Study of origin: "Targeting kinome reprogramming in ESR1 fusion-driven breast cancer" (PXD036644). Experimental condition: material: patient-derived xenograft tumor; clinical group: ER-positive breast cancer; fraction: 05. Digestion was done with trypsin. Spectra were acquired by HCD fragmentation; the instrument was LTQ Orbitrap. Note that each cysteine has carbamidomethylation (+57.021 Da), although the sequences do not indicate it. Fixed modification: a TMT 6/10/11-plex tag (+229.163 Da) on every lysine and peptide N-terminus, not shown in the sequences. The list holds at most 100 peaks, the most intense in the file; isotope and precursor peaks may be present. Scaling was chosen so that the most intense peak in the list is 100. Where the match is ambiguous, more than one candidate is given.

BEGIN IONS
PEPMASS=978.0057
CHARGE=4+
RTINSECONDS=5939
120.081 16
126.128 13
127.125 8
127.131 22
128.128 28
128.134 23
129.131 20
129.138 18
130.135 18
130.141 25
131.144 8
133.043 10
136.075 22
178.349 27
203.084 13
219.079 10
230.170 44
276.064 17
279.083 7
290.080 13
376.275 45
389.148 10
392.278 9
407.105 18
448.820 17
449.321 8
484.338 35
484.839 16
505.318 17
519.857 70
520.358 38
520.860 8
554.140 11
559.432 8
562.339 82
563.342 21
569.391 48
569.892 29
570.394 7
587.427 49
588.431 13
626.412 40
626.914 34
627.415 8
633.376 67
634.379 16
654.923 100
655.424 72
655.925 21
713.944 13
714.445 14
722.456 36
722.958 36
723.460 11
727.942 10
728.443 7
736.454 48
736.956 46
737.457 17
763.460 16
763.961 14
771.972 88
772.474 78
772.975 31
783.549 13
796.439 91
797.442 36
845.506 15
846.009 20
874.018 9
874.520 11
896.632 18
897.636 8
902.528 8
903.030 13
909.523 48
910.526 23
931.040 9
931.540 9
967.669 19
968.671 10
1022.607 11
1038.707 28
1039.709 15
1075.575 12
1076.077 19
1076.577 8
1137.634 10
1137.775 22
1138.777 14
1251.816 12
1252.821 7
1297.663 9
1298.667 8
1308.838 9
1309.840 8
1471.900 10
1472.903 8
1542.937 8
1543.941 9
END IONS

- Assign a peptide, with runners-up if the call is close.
  KPVIAAVNGYAFGGGCELAM[Oxidation]MCDIIYAGEK
Certainty: 90%
Lower-ranked matches: KPVIAAVNGYAFGGGCELAMM[Oxidation]CDIIYAGEK, 10%
The fragments leave the site open.

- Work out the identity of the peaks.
    654.923 b9++
  796.439 y5+
  771.972 b11++
  562.339 y3+
  772.474 b11++ M+1
  655.424 b9++ M+1
  519.857 b6++
  633.376 y4+
  587.427 b1+
  569.391 b7++
  736.454 b10++
  909.523 y6+
  736.956 b10++ M+1
  376.275 y1+
  230.170 intact tag
  626.412 b8++
  520.358 b6++ M+1
  797.442 y5+ M+1
  484.338 b5++
  626.914 b8++ M+1
  772.975 b11++ M+2
  569.892 b7++ M+1
  128.128 tag reporter
  1038.707 b6+
  130.141 tag reporter
  910.526 y6+ M+1
  128.134 tag reporter
  136.075 imm Y
  1137.775 b7+
  127.131 tag reporter
  563.342 y3+ M+1
  655.925 b9++ M+2
  129.131 tag reporter
  846.009 b12++ M+1
  967.669 b5+
  1076.077 b17++ M+1
  130.135 tag reporter
  896.632 b4+
  407.105 MCD internal
  129.138 tag reporter
  737.457 b10++ M+2
  276.064 CD internal
  505.318 y2+
  448.820 b4++
  634.379 y4+ M+1
  120.081 imm F
  484.839 b5++ M+1
  763.460 b11-NH3++
  845.506 b12++
  1039.709 b6+ M+1
  1138.777 b7+ M+1
  763.961 b11-NH3++ M+1
  126.128 tag reporter
  588.431 b1+ M+1
  783.549 b3+
  290.080 CE internal
  903.030 b14++ M+1
  1075.575 b17++
  1251.816 b8+
  554.140 M[Oxidation]MCD internal
  1022.607 y7+
  874.520 b13++ M+1
  133.043 imm C(cam)
  1471.900 b10+
  219.079 AM[Oxidation] internal
  968.671 b5+ M+1
  1137.634 y8+
  389.148 CDI internal
  727.942 b10-NH3++
  931.540 b15++ M+1
  1308.838 b9+
  874.018 b13++
  1543.941 b11+ M+1
  392.278 b3++
  1297.663 y9+
  931.040 b15++
  1542.937 b11+
  559.432 a1+
  897.636 b4+ M+1
  1298.667 y9+ M+1
  131.144 tag reporter
  449.321 b4++ M+1
  627.415 b8++ M+2
  1472.903 b10+ M+1
  1076.577 b17++ M+2
  520.860 b6++ M+2
  1309.840 b9+ M+1
  902.528 b14++
  127.125 tag reporter
  570.394 b7++ M+2
  279.083 M[Oxidation]M internal
  1252.821 b8+ M+1
  728.443 b10-NH3++ M+1

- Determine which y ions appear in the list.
  y1, y2, y3, y4, y5, y6, y7, y8 and y9.

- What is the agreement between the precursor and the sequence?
  Computed m/z 978.0061, giving -0.4 ppm error.